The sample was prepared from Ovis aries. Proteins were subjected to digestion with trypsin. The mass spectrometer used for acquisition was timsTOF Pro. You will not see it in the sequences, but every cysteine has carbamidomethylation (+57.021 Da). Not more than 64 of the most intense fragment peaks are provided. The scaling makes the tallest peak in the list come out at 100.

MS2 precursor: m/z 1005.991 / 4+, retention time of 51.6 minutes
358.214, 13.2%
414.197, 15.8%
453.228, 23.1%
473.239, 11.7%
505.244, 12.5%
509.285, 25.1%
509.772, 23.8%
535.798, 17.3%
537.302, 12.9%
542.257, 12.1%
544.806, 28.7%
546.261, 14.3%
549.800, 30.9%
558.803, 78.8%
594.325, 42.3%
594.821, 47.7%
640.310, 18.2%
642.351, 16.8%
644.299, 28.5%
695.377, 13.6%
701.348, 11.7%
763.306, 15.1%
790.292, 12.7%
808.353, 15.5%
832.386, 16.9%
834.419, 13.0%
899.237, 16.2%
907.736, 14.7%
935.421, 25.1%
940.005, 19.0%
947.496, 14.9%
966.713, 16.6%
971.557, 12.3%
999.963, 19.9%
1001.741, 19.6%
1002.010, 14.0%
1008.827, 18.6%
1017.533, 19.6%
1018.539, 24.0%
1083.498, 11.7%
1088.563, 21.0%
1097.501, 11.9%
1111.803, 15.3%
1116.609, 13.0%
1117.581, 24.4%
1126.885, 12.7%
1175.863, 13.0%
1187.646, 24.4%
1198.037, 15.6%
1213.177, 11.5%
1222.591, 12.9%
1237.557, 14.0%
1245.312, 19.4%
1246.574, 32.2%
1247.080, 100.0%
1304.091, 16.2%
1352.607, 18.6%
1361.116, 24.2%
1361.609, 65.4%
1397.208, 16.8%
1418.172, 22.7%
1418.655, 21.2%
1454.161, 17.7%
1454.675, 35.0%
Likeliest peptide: AAFNTGKVDIVAINDPFIDLHYMVYMFQYDSTHGK
Estimated probability: 90%
Other candidates: none
Modifications: none
Formula: C185H270N44O53S2
Calculated mass: 4019.9226 Da
Matched intensity: 46%
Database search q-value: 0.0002
Neutral mass: 4019.935 Da
Residues whose order the peaks leave open: A1-T5, G6-I10, F17-F27, Q28-Y29, D30-K35
Annotated peaks: b11^2 558.803, y22^2 M+1 1361.609, b12^2 M+1 594.821, b12^2 594.325, y20^2 1246.574, b11-18^2 549.800, y6 644.299, y8 935.421, b21-18^2 1117.581, b12 1187.646, y22^2 1361.116, b10 M+1 1018.539, precursor-17^4 1001.741, b10 1017.533, y22-17^2 1352.607, b13-17^2 642.351, y21^2 1304.091, internal AIND 414.197, y19^2 1198.037, y22^3 907.736, y20-18^2 1237.557, internal PFI 358.214, b11 1116.609, b5 505.244, internal DPFI 473.239